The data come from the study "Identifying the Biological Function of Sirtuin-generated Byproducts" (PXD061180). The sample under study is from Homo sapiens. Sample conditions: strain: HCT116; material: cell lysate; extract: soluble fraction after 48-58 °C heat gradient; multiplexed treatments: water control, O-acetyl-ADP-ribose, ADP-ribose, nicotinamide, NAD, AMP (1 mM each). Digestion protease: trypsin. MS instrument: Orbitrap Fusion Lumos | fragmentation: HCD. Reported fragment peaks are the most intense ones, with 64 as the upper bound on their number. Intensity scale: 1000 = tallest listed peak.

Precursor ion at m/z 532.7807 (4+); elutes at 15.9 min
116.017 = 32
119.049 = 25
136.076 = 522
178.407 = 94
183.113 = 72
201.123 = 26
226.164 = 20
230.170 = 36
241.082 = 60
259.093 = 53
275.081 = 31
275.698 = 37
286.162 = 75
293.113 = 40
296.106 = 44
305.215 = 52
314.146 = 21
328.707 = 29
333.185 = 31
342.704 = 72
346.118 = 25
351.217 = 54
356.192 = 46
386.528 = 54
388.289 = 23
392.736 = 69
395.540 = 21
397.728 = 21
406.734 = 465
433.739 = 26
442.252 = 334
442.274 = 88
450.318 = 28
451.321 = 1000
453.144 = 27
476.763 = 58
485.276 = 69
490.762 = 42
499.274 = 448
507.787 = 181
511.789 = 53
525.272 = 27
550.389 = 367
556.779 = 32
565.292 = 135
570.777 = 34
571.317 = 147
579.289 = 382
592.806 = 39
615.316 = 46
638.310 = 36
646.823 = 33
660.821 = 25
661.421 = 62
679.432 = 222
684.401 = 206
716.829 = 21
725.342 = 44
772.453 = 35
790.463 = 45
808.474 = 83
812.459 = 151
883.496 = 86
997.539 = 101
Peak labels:
451.321: y1
226.164: y1++
550.389: y2
275.698: y2++
679.432: y3
808.474: y4
442.274: b1
571.317: b2
286.162: b2++
684.401: b3
342.704: b3++
812.459: b4
406.734: b4++
883.496: b5
442.252: b5++
997.539: b6
499.274: b6++
579.289: b7++
660.821: b8++
725.342: b9++
661.421: y3-H2O
790.463: y4-H2O
397.728: b4-H2O++
433.739: b5-NH3++
490.762: b6-NH3++
570.777: b7-NH3++
716.829: b9-NH3++
241.082: int(EE-H2O)
259.093: int(EE)
275.081: int(NC[Carbamidomethyl])
293.113: int(YE)
314.146: int(QAN)
346.118: int(ANC[Carbamidomethyl])
453.144: int(C[Carbamidomethyl]YE)
136.076: immonium Y
305.215: intact tag
Ranked matches:
1) [TMTpro]-HELQANC[Carbamidomethyl]YEEVK[TMTpro] (confidence 99%)
Share of listed intensity explained: 79% | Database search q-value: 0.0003 | Neutral mass: 2127.094 Da | Residues whose order the peaks leave open: none